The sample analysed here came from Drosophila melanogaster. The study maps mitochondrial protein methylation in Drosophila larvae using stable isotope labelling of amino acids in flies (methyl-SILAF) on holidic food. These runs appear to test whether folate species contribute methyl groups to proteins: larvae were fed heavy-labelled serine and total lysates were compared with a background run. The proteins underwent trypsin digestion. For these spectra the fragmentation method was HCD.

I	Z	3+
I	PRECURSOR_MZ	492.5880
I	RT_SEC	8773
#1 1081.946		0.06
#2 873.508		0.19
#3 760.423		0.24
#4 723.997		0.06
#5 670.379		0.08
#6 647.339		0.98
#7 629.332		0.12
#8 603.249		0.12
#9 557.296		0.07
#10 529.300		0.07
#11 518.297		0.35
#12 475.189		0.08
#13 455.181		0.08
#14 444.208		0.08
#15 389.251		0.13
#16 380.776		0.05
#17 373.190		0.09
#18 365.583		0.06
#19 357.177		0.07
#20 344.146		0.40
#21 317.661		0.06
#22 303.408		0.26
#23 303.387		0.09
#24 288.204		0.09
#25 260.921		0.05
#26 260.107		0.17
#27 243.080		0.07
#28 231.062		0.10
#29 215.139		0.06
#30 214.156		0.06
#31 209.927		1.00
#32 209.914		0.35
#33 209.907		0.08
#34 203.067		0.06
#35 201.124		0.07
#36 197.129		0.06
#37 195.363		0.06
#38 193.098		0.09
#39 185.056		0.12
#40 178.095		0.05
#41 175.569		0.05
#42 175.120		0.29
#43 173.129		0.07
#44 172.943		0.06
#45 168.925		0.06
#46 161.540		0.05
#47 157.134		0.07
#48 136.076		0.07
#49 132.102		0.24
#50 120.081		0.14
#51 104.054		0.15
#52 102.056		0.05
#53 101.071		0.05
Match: DDIMQLIEETLR
How sure: 99%
PTMs: none
Formula: C62H106N16O23S
Calculated mass: 1474.7337 Da
Mass error: +5.7 ppm
Protein match: Aspartyl-tRNA synthetase, mitochondrial, isoform D (AspRS-m, M9PDL2)
Position in protein: 703-714
Protein's organism: Drosophila melanogaster
Stretches of unproven order: none
Matched peaks: 647.339 = y5 | 344.146 = b3 | 518.297 = y4 | 175.120 = y1 | 760.423 = y6 | 873.508 = y7 | 260.107 = internal MQ | 104.054 = imm M | 389.251 = y3 | 603.249 = b5 | 629.332 = y5-H2O | 231.062 = b2 | 373.190 = internal IMQ | 288.204 = y2 | 475.189 = b4 | 203.067 = a2 | 215.139 = internal TL | 197.129 = internal TL-H2O | 102.056 = imm E | 101.071 = imm Q